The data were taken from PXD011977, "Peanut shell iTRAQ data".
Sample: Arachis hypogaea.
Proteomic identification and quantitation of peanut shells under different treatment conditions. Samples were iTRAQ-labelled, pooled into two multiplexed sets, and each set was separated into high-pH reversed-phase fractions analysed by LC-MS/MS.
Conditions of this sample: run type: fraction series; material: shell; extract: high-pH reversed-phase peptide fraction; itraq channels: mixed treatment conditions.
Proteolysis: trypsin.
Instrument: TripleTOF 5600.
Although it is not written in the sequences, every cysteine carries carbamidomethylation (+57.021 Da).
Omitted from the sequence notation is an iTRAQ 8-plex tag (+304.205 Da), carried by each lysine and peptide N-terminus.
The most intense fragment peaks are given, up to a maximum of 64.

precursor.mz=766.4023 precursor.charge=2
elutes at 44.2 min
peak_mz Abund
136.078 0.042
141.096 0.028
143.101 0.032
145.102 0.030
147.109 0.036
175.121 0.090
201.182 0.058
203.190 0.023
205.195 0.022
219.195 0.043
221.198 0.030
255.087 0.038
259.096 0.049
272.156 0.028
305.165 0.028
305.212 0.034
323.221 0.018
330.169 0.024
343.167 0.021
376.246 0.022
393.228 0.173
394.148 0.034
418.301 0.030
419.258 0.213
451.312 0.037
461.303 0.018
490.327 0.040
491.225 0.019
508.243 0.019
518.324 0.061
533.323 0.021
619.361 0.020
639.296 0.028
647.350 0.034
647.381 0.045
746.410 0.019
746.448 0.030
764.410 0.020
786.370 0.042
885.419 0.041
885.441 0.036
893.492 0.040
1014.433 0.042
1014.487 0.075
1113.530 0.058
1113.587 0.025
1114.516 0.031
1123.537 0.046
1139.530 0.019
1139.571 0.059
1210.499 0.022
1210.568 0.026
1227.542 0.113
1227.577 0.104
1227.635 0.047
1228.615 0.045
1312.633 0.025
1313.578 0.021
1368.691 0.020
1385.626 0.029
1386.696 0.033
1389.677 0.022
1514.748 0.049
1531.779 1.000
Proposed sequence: NVEVFMDAFR (0.99)
Chemical formula: C62[13C]7H106N17[15N]O19S | Precursor mass error: +6.1 ppm | Matched intensity: 30% | Backbone bonds with an ion: 8 of 9 | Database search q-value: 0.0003 | Observed mass: 1530.790 Da | Order not shown by the fragments: A8-F9
Explained peaks: y1 175.121; y2-17 305.165; intact tag 305.212; y3 393.228; int FMD 394.148; b1 419.258; a2 490.327; y4-17 491.225; y4 508.243; b2 518.324; a3 619.361; y5 639.296; b4 746.448; y6 786.370; y7 885.419; b5 893.492; y8 1014.487; y9 1113.530; b7 1139.571